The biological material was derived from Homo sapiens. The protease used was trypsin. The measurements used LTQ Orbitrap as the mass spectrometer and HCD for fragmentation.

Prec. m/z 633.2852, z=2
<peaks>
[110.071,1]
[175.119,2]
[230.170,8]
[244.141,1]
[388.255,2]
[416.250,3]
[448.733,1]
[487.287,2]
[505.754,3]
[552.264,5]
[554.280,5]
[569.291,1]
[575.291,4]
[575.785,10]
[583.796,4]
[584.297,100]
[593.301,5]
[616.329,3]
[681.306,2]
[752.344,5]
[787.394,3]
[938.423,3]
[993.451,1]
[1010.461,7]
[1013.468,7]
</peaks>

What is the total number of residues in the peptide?
Length: 9 residues.

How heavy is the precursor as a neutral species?
1264.556 Da; that is (m/z − 1.00728) times 2.

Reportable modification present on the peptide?
Yes. What should be reported: a TMT 6/10/11-plex tag on the N-terminus and phosphorylation on S8.

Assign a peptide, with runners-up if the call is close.
[TMT6plex]-WAEGGGHS[Phospho]R
Confidence in the match: 0.99
Not ruled out: none close

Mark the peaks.
y1 +R 175.12
b1 +[TMT6plex]-W 416.25
b2 +A 487.29
b3 +E 616.33
b6 +GGG 787.39
y2-H3PO4 244.14
y6-H3PO4 552.26
y7-H3PO4 681.31
y8-H3PO4 752.34
a1 388.26
precursor-H3PO4 2+ 584.30
H immonium 110.07
cleaved tag 230.17

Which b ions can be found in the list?
b1, b2, b3 and b6.

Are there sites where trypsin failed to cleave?
There are none.

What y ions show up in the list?
y1.

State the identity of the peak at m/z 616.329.
The peak at m/z 616.329 is assigned to b3, which represents the first 3 residues (WAE), charge 1+.